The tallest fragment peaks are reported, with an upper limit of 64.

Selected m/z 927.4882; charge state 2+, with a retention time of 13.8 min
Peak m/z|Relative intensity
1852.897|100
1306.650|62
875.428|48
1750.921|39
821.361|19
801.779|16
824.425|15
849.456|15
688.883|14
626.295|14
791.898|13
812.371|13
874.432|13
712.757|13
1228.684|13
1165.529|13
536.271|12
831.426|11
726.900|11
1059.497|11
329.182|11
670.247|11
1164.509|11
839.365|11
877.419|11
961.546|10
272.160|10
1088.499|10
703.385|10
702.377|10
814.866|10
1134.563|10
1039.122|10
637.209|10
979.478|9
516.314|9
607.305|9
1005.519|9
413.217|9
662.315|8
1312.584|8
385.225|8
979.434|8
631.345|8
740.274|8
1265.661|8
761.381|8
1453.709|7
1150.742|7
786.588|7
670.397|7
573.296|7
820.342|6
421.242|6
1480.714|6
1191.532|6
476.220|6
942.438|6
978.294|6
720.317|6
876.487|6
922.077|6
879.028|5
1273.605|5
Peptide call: TAVIYTAEENFVIGQAK (confidence 90%)
Modified residues: none
Formula: C84H132N20O27
Mass error: +2.6 ppm
Explained intensity: 19%
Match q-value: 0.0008
Observed mass: 1852.962 Da
Explained peaks: 272.160 (b3), 329.182 (y3-NH3), 516.314 (y5), 631.345 (b6-H2O), 702.377 (b7-H2O), 791.898 (y14(2+)), 831.426 (b8-H2O), 876.487 (y8), 1005.519 (y9), 1134.563 (y10), 1306.650 (y12)

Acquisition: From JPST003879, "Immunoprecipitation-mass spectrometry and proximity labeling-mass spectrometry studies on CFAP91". The sample was prepared from Mus musculus. Conditions of this sample: method: nanoLC-MS/MS, timsTOF Pro. The enzyme used for digestion was trypsin.